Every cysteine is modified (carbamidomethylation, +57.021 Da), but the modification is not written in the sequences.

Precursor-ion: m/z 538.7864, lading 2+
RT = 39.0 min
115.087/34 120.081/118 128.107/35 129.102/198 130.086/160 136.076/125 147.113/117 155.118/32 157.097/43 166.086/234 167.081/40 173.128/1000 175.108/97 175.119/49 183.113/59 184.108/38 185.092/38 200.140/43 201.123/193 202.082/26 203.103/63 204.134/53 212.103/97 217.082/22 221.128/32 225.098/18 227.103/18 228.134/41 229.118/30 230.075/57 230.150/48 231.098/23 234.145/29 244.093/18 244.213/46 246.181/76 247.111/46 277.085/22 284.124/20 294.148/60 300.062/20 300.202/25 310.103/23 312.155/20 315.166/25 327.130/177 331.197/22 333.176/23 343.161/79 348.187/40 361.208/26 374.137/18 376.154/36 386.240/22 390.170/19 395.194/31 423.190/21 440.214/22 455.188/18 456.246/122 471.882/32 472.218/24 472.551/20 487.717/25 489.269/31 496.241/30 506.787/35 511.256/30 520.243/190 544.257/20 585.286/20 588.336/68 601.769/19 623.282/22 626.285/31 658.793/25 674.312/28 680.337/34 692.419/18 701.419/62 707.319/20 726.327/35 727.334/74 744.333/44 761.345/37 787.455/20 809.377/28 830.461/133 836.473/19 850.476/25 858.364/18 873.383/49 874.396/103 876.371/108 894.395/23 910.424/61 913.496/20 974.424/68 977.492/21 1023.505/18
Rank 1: VM(ox)EIVQDVK [probable]
Elemental formula: C46H81N11O16S
Calculated monoisotopic mass: 1075.5583 Da
Error: -0.1 ppm
Bond coverage: 8 of 8
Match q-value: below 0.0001
Observed mass: 1075.558 Da
Order taken from the database: none
Ions assigned:
129.10	y1-H2O
130.09	y1-NH3
147.11	y1
183.11	b2-CH4SO
246.18	y2
247.11	b2
312.16	b3-CH4SO
361.21	y3
376.15	b3
489.27	y4
506.79	precursor-CH4SO^2
588.34	y5
701.42	y6
830.46	y7
913.50	y8-CH4SO
977.49	y8
Another precursor seems to contribute: SLPNDLTESHPEM(ox)K (3+, m/z 538.59): b2 201.12, y2 294.15, y3 423.19, y4 520.24, y6 744.33, y8 974.42

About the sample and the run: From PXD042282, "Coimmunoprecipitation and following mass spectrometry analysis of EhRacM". The material is from Entamoeba histolytica HM-1:IMSS. Sample details: strain: HM-1:IMSS; material: trophozoites; genotype: HA-EhRacM overexpression; treatment: DSP crosslinking; medium: BIS medium; extract: anti-HA co-immunoprecipitation eluate. The digest was prepared with trypsin. Acquired on Orbitrap Fusion Lumos.